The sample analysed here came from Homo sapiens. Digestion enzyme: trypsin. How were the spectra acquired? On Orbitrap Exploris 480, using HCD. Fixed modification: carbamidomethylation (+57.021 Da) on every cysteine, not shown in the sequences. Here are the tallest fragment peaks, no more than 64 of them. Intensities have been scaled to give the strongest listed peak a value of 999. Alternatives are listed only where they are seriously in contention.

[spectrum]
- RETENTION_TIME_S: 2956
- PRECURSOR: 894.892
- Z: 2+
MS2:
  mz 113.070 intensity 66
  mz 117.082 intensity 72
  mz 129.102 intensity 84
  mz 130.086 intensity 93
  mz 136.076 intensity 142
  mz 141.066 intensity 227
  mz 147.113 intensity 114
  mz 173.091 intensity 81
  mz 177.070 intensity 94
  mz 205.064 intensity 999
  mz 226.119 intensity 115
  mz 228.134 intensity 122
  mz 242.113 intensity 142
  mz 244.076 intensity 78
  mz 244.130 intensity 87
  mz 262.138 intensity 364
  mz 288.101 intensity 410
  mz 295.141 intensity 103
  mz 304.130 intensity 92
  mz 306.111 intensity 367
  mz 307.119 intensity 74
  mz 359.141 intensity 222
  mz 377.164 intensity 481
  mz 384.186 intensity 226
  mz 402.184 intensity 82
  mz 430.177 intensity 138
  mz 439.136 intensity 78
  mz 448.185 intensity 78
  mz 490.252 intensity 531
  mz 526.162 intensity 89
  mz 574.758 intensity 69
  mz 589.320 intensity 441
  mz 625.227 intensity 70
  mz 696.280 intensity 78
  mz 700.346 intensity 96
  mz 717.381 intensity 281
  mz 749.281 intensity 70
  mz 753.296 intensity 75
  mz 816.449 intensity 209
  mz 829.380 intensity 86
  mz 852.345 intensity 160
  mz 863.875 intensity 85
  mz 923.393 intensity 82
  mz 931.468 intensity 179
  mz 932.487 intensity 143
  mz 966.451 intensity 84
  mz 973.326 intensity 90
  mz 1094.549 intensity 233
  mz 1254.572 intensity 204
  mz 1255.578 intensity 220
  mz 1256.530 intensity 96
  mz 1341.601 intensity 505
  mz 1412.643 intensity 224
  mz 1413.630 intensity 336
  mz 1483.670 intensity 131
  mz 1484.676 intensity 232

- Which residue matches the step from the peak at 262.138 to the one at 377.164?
  It works out to 115.026, which fits aspartate (D) (residue mass 115.027).

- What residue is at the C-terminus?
  Lysine, K.

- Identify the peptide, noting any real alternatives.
  M[Oxidation]GTAASCYDVQVIDDK
Probability: 99%

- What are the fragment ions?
  y1 at 147.11; y2 at 262.14; y3 at 377.16; y4 at 490.25; y5 at 589.32; y6 at 717.38; y7 at 816.45; y8 at 931.47; y9 at 1094.55; y10 at 1254.57; y11 at 1341.60; y13 at 1483.67; b2 at 205.06; b3 at 306.11; b5 at 448.19; b9 at 973.33; b13 at 1412.64; y1-H2O at 129.10; y1-NH3 at 130.09; y2-H2O at 244.13; y6-NH3 at 700.35; b2-CH4SO at 141.07; b3-CH4SO at 242.11; b3-H2O at 288.10; b4-H2O at 359.14; b5-CH4SO at 384.19; b5-H2O at 430.18; a2 at 177.07; int(TA) at 173.09; int(VQ) at 228.13; int(SCYD) at 526.16; imm. Y at 136.08; y10+i at 1255.58; y13+i at 1484.68

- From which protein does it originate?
  Acyl-coenzyme A synthetase ACSM2B, mitochondrial (ACSM2B, Q68CK6), residues 383 to 398.

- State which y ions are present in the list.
  y1, y2, y3, y4, y5, y6, y7, y8, y9, y10, y11 and y13.

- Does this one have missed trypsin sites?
  None were missed.

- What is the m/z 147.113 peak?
  The annotation at m/z 147.113 is y1, which stands for the last residue (K), charge 1+.